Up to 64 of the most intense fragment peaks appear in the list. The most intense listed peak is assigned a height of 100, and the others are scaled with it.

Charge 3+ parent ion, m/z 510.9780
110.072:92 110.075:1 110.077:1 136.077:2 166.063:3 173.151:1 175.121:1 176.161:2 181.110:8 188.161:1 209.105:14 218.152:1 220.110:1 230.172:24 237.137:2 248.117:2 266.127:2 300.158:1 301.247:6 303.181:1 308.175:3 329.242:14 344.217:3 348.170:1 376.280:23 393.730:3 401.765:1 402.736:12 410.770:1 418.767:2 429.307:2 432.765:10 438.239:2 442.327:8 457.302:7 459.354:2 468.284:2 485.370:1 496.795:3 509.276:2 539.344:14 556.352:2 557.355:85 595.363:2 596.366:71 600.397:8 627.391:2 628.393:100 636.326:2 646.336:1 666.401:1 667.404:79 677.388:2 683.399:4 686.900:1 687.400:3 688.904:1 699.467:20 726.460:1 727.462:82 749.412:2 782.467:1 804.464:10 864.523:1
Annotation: 376.280 y1, 539.344 y2, 596.366 y3, 667.404 y4, 804.464 y5, 402.736 y5²⁺, 329.242 b1, 442.327 b2, 557.355 b3, 628.393 b4, 727.462 b5, 864.523 b6, 432.765 b6²⁺, 468.284 b7²⁺, 496.795 b8²⁺, 301.247 a1, 600.397 a4, 699.467 a5, 181.110 internal-HA-CO, 209.105 internal-HA, 237.137 internal-VH, 266.127 internal-HAG, 300.158 internal-LDA, 308.175 internal-AVH, 110.072 immonium H, 136.077 immonium Y, 230.172 tag ion
Proposed sequence: (tmt)-VLDAVHAGYK(tmt) 99%
Protein's organism: Desulfitobacterium hafniense | Precursor neutral mass: 1529.912 Da | Residues the ladder does not order: none

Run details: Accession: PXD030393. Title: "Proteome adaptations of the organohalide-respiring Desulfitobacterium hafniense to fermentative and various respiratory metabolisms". The origin of the sample is Desulfitobacterium hafniense DCB-2. The sample: strain: DCB-2; material: cells; extract: OFF-Gel peptide fraction; fraction: 09. The proteins were cleaved with trypsin. Run on Orbitrap Fusion Lumos, fragmented with HCD.